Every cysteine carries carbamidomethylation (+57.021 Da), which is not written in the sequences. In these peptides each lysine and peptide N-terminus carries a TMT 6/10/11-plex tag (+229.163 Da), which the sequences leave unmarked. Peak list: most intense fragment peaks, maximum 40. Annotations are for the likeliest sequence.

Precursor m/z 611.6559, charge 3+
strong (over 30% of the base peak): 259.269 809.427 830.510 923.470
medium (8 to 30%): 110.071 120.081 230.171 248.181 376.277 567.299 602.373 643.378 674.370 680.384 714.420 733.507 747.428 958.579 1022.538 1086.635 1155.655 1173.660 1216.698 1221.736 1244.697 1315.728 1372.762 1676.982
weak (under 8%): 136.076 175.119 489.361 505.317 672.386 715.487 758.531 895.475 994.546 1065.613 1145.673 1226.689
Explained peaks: 175.119 = y1+; 674.370 = y6+; 567.299 = b3+; 680.384 = b4+; 809.427 = b5+; 923.470 = b6+; 1022.538 = b7+; 747.428 = y7-CH4SO+; 895.475 = a6+; 994.546 = a7+; 110.071 = immonium H; 136.076 = immonium Y; 230.171 = cleaved tag
Likeliest peptide: SYSLENVHPM[Oxidation]AALR
Conf.: confident
Alternatives: none found
Calculated monoisotopic mass: 1831.9454 Da; Precursor error: +0.3 ppm; Share of listed intensity explained: 32%; Backbone bonds with an ion: 7 of 13; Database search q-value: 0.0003; Order taken from the database: S1-S3, P9-L13

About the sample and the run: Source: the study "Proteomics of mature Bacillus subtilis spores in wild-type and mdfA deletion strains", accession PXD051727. The specimen is from Bacillus subtilis PY79. Recorded for this sample: strain: PY79; material: mature spores; extract: high pH reversed-phase peptide fraction; fraction: 4. Protease for the digest: trypsin. Which instrument? Orbitrap Fusion.